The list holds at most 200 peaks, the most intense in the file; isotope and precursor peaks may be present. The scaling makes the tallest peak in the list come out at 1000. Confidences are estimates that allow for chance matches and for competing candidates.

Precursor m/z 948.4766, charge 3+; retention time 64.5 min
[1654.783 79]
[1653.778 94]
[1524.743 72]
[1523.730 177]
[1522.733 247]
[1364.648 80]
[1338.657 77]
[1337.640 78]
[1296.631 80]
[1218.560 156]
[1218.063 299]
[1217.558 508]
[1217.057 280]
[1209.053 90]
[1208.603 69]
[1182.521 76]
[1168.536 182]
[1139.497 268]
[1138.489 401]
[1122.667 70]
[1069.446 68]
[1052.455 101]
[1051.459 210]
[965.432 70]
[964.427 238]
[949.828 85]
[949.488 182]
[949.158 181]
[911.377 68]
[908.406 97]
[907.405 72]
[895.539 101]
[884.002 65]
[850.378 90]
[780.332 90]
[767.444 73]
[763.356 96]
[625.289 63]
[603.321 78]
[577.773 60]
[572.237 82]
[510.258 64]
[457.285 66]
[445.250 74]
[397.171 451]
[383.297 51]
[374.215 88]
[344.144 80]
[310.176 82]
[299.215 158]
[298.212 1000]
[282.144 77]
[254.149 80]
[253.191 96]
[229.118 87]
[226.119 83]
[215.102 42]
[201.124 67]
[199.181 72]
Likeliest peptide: AILLPMDLDAHMSALLSSGGSC(cam)SAAAQR 0.90
Formula: C118H199N35O40S3 | Monoisotopic mass: 2842.3776 Da | Precursor mass error: +10.7 ppm | Neutral mass: 2842.408 Da | Residues whose order the peaks leave open: A1-L3, M6-H11, S13-A14, S23-A24, A26-R28
Fragment annotation:
internal-LS 201.12
internal-DL 229.12
b3 298.21
b3 isotope 299.22
internal-DLD 344.14
y3 374.22
y4 445.25
internal-PMDLD 572.24
y6 603.32
y7 763.36
y8 850.38
y9 907.41
y10 964.43
y10 isotope 965.43
y11 1051.46
y11 isotope 1052.46
y12 1138.49
y12 isotope 1139.50
y23++ 1168.54
y24++ 1217.06
y24++ isotope 1217.56
y24++ 2nd isotope 1218.06
y24++ 3rd isotope 1218.56
y14 1364.65
y16 1522.73
y16 isotope 1523.73
y16 2nd isotope 1524.74
y17 1653.78
y17 isotope 1654.78

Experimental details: Derived from Mus musculus. Sample conditions: strain: GAN-KP gastric cancer cells; material: extracellular vesicles from conditioned medium. Protease for the digest: trypsin. Acquisition was done on Q Exactive.